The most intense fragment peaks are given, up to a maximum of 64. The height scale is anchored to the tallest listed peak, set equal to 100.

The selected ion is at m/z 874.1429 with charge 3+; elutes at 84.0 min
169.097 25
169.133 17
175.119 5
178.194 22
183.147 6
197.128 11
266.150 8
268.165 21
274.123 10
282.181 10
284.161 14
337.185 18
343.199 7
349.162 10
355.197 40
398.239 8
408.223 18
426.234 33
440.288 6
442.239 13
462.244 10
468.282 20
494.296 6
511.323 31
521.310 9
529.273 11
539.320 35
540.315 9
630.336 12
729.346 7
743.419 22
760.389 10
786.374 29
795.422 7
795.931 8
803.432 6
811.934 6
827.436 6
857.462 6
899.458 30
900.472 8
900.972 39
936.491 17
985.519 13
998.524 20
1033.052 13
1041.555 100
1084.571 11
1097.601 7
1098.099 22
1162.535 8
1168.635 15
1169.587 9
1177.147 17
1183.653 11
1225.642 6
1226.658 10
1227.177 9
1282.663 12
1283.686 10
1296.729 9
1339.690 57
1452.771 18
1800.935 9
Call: APVSALPLAPNHLGGGAVVLGAESHASK
Est. probability: 99%
PTMs: none; Molecular formula: C116H190N34O35; Precursor error: -2.4 ppm; Backbone bonds with an ion: 19 of 27; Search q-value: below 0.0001; Protein: Syntaxin-5 (STX5, Q13190)
What each peak is: y22^2 1041.555 | y15 1339.690 | b4 355.197 | y19^2 900.972 | b6 539.320 | b5 426.234 | a6 511.323 | y9 899.458 | y8 786.374 | b2 169.097 | y23^2 1098.099 | b3 268.165 | y10 998.524 | int. PVSAL 468.282 | b4-18 337.185 | b5-18 408.223 | int. PV-28 169.133 | y20^2 936.491 | y25^2 1177.147 | b12 1168.635 | int. PVS 284.161 | y4 442.239 | y22-17^2 1033.052 | int. PLAPNH 630.336 | y14 1282.663 | y5 529.273 | int. PV 197.128 | int. ALP 282.181 | int. PNHL 462.244 | int. PNH 349.162 | y26^2 1226.658 | y19 1800.935 | b6-18 521.310 | a5 398.239 | int. PVS-18 266.150 | y11 1097.601 | y17^2 795.422 | y7 729.346 | y13 1225.642 | b18-17^2 803.432

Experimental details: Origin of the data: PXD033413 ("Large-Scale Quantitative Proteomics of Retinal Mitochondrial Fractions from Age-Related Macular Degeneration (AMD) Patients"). This one is from Homo sapiens. The sample: material: retinal pigment epithelium, organelle-enriched fraction; clinical group: no AMD (Minnesota Grading System stage 1). The enzyme used for digestion was trypsin. The spectra were recorded on Orbitrap Fusion Lumos.